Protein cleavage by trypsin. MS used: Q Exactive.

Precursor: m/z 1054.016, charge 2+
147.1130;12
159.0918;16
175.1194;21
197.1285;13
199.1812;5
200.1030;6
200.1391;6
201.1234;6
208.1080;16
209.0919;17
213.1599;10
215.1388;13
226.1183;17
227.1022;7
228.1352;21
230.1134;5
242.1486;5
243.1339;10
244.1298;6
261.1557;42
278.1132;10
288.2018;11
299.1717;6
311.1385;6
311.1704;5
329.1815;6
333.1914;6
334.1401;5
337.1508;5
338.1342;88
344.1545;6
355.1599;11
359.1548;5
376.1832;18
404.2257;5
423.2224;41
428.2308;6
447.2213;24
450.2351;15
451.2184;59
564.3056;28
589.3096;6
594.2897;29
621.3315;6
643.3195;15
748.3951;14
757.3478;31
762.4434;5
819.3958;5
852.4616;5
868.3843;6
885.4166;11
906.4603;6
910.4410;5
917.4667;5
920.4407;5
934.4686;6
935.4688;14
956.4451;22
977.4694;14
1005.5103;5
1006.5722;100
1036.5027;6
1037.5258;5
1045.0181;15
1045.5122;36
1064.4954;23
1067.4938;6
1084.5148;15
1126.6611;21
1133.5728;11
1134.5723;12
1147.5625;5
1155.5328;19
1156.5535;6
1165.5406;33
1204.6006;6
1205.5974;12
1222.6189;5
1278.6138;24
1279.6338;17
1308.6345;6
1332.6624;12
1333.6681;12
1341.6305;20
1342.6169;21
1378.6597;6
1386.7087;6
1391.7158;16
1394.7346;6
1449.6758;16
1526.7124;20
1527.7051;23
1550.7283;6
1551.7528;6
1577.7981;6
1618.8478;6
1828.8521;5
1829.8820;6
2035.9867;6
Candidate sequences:
  QPELLGQWAQAQYFADNK | 99%
Mods: none
Intensity explained: 57%
Cleavages seen: 14 of 17
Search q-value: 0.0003
Precursor neutral mass: 2106.017 Da
Residues the ladder does not order: Q1-P2, G6-Q7
Fragment matches:
y1 147.1130
immonium W 159.0918
int(AQ) 200.1030
b2-H2O 208.1080
b2-NH3 209.0919
int(EL-CO) 215.1388
b2 226.1183
int(PE) 227.1022
int(EL) 243.1339
y2-NH3 244.1298
y2 261.1557
int(LGQ) 299.1717
int(YF) 311.1385
int(FAD) 334.1401
b3-H2O 337.1508
b3-NH3 338.1342
b3 355.1599
y3-NH3 359.1548
y3 376.1832
y4 447.2213
b4-H2O 450.2351
b4-NH3 451.2184
b5-NH3 564.3056
y5 594.2897
b6-NH3 621.3315
b7-H2O 748.3951
y6 757.3478
y7-NH3 868.3843
y7 885.4166
b8-H2O 934.4686
b8-NH3 935.4688
y8 956.4451
b9-H2O 1005.5103
parent-H2O^2 1045.0181
parent-NH3^2 1045.5122
y9-NH3 1067.4938
y9 1084.5148
b10-H2O 1133.5728
b10-NH3 1134.5723
y10 1155.5328
b11-H2O 1204.6006
b11-NH3 1205.5974
b11 1222.6189
b12-H2O 1332.6624
b12-NH3 1333.6681
y11 1341.6305
y13 1526.7124
y13 13C 1527.7051
b16-H2O 1828.8521
b16-NH3 1829.8820